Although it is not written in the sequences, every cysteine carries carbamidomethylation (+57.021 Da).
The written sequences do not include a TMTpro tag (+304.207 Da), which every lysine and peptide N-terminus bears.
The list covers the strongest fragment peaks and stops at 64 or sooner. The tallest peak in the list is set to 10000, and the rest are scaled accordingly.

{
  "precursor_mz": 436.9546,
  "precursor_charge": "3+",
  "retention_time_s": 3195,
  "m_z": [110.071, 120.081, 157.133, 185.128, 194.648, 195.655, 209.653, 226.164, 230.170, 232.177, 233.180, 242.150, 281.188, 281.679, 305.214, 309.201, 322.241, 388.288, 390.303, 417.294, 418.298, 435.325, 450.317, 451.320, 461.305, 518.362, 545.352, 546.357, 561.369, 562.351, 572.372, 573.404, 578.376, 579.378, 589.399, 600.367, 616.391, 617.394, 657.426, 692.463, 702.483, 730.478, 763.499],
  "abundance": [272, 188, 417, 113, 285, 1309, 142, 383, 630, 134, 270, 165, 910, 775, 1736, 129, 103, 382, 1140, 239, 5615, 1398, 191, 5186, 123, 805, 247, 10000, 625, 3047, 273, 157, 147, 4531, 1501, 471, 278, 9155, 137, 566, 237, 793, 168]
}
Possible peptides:
#1 VAAALQK	probable
Theoretical neutral mass: 1307.8422 Da
Precursor error: -0.2 ppm
Intensity explained: 73%
Bond coverage: 4 of 6
Protein: Sciellin (Scel, A0A8I6AX24)
Measured neutral mass: 1307.842 Da
Matched peaks:
mz,ion
451.320,y_1
226.164,y_1^2
579.378,y_2
692.463,y_3
763.499,y_4
546.357,b_3
617.394,b_4
730.478,b_5
561.369,y_2-H2O
562.351,y_2-NH3
281.679,y_2-NH3^2
518.362,a_3
589.399,a_4
702.483,a_5
157.133,internal AL-CO
185.128,internal AL
242.150,internal LQ
305.214,tag ion

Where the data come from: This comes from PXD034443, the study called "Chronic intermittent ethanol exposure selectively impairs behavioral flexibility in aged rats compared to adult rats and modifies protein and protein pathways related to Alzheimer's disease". The sample analysed here came from Rattus norvegicus. Protein cleavage by trypsin. The peptides were measured on Q Exactive HF.